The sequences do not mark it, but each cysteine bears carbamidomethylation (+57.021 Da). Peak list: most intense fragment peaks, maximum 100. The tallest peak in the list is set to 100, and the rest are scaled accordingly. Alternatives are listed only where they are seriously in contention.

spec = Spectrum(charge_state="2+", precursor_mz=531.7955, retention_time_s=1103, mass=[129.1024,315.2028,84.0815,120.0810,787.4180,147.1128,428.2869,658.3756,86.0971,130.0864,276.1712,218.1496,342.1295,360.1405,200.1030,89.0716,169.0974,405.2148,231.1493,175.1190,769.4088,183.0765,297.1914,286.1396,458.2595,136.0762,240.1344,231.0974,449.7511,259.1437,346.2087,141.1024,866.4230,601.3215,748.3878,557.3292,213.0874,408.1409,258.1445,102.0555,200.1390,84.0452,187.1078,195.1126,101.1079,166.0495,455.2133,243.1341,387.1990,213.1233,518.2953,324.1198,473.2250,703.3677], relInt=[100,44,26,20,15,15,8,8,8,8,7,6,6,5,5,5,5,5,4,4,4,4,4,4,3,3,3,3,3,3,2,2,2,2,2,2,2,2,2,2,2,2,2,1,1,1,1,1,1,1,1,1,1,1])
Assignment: FKETELPAK
Confidence in the match: 99%
Formula: C49H79N11O15; Error: +0.7 ppm; Backbone bonds with an ion: 8 of 8; Protein: Plectin (Plec, Q9QXS1); Location: 472-480; Observed mass: 1061.576 Da
Fragment assignments:
immonium E-H2O 84.05
immonium K-NH3 84.08
immonium L/I 86.10
immonium K 101.11
immonium E 102.06
immonium F 120.08
y1-H2O 129.10
y1-NH3 130.09
int(PA-CO) 141.10
y1 147.11
int(PA) 169.10
y2-H2O 200.14
int(ET-H2O) 213.09
y2 218.15
int(ET) 231.10
int(KE-H2O) 240.13
int(EL) 243.13
int(KE) 258.14
b2-NH3 259.14
b2 276.17
y3-H2O 297.19
y3 315.20
int(ETE-H2O) 342.13
int(ETE) 360.14
b3-H2O 387.20
b3 405.21
y4 428.29
y8-NH3^2+ 449.75
y8^2+ 458.26
int(ETEL) 473.23
y5 557.33
y6 658.38
b6 748.39
y7-H2O 769.41
y7 787.42

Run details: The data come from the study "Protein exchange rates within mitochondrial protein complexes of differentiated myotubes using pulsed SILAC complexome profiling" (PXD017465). Sample source (organism): Mus musculus. Sample details: strain: C2C12; material: differentiated myotubes, mitochondrial fraction; treatment: pulsed SILAC heavy arginine and lysine; time: 7 hours labelling. The peptides come from proteins digested with trypsin. Fragmentation by HCD; spectra measured on Q Exactive.